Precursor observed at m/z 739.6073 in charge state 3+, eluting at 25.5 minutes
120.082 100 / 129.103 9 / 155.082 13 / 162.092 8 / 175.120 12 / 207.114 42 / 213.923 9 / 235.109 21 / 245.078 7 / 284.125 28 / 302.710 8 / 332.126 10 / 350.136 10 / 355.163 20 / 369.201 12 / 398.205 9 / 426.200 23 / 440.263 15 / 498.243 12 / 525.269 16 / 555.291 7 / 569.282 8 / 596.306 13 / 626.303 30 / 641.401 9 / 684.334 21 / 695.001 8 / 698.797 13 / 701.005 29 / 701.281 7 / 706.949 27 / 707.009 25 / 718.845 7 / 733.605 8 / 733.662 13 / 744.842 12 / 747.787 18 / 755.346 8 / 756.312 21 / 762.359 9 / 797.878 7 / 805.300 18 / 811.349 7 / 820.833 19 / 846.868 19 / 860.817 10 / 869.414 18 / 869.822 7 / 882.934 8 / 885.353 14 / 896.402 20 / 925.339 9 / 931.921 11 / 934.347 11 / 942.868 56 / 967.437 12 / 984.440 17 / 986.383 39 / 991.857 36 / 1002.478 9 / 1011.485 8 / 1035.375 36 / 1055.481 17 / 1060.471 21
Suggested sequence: FSDEEDGRDS[+79.9663]DEEGAEGHR (prob. 0.99)
Modified residues: phosphorylation on S10
Calculated monoisotopic mass: 2215.7927 Da
Source protein: Protein PRRC2A (PRRC2A, P48634)
Residues: 341-359
Peak labels:
| m/z | ion |
|---|---|
| 120.08 | imm(F) |
| 175.12 | y1 |
| 207.11 | a2 |
| 235.11 | b2 |
| 245.08 | internal DE |
| 332.13 | b3-18 |
| 350.14 | b3 |
| 369.20 | y3 |
| 498.24 | y4 |
| 569.28 | y5 |
| 626.30 | y6 |
| 698.80 | y13-98(2+) |
| 706.95 | prec-98(3+) |
| 733.61 | prec-18(3+) |
| 747.79 | y13(2+) |
| 755.35 | y7 |
| 756.31 | y14-98(2+) |
| 805.30 | y14(2+) |
| 820.83 | y15-98(2+) |
| 860.82 | y15-18(2+) |
| 869.82 | y15(2+) |
| 885.35 | y16-98(2+) |
| 925.34 | y16-18(2+) |
| 934.35 | y16(2+) |
| 942.87 | y17-98(2+) |
| 986.38 | y18-98(2+) |
| 991.86 | y17(2+) |
| 1035.38 | y18(2+) |

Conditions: The origin of the sample is Homo sapiens. The sample: material: brain tissue, perirhinal cortex; clinical group: Alzheimer's disease (Braak stage III-IV); extract: Fe(III)-IMAC phosphopeptide enrichment. The proteins underwent trypsin digestion. Acquisition details: instrument Q Exactive HF, fragmentation HCD.